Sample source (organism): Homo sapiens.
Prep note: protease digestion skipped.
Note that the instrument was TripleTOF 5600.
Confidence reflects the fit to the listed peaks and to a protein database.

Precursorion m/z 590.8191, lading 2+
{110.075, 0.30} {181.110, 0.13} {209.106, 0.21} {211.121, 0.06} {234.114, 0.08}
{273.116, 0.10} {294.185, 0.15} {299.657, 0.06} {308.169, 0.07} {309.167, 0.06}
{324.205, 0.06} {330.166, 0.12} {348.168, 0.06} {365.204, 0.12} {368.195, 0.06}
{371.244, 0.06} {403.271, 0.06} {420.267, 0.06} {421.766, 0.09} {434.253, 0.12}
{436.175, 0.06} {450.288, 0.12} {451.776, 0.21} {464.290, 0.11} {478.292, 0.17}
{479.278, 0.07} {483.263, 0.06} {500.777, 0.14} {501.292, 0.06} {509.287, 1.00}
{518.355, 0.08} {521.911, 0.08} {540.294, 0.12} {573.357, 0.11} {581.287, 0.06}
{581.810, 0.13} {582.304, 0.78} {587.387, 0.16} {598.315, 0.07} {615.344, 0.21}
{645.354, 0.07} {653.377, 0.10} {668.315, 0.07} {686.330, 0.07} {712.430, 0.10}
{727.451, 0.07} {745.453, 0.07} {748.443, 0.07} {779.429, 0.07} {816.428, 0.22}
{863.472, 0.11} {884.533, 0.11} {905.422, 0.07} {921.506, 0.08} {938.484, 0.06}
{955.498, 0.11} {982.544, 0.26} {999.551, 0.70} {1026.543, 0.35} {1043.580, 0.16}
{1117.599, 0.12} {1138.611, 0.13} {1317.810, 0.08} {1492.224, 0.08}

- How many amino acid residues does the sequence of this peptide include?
  It has 9 residues.

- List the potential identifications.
  HARIHLRDY, high, 99%

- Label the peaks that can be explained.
  816.428 is y6 | 1043.580 is y8 | 209.106 is b2 | 365.204 is b3 | 478.292 is b4 | 615.344 is b5 | 884.533 is b7 | 999.551 is b8 | 436.175 is y3-17 | 686.330 is y5-17 | 955.498 is y7-17 | 1026.543 is y8-17 | 598.315 is b5-17 | 434.253 is b7-17^2 | 982.544 is b8-17 | 181.110 is a2 | 581.810 is p-18^2 | 582.304 is p-17^2

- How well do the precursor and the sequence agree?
  We calculate m/z 590.8203, so the error is -2.1 ppm.

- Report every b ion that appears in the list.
  b2, b3, b4, b5, b7 and b8.

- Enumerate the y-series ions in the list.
  y6 and y8.